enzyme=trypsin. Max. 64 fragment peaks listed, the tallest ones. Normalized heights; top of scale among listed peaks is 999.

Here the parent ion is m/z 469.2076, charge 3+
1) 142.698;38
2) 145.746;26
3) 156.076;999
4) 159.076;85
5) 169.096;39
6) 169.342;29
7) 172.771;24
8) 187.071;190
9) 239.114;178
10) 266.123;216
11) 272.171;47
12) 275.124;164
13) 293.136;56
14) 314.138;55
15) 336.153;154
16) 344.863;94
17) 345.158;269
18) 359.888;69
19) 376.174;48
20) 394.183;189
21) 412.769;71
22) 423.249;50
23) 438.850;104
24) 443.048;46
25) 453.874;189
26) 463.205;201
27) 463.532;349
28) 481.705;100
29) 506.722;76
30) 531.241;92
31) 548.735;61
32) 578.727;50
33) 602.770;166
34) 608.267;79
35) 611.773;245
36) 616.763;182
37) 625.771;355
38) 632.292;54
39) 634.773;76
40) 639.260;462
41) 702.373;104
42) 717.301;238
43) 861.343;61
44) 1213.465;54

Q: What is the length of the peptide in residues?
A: 13 residues long.

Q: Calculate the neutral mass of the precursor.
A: The calculation (m/z − 1.00728) × 3 returns 1404.601 Da.

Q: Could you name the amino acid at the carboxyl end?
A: Histidine, H.

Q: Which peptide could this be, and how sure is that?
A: KGEETGDGTHTHH
Conf.: near certain

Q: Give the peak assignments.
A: 156.076 = y1 | 293.136 = y2 | 394.183 = y3 | 531.241 = y4 | 266.123 = y4 2+ | 632.292 = y5 | 345.158 = y6 2+ | 481.705 = y9 2+ | 639.260 = y12 2+ | 717.301 = b7 | 506.722 = b10 2+ | 625.771 = b12 2+ | 275.124 = y2-H2O | 376.174 = y3-H2O | 336.153 = y6-H2O 2+ | 169.096 = b2-NH3 | 548.735 = b11-NH3 2+ | 616.763 = b12-H2O 2+ | 463.205 = precursor-H2O 3+ | 463.532 = precursor-NH3 3+ | 159.076 = internal-TG | 187.071 = internal-GE | 239.114 = internal-TH

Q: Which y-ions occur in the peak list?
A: y1, y2, y3, y4, y5, y6, y9 and y12.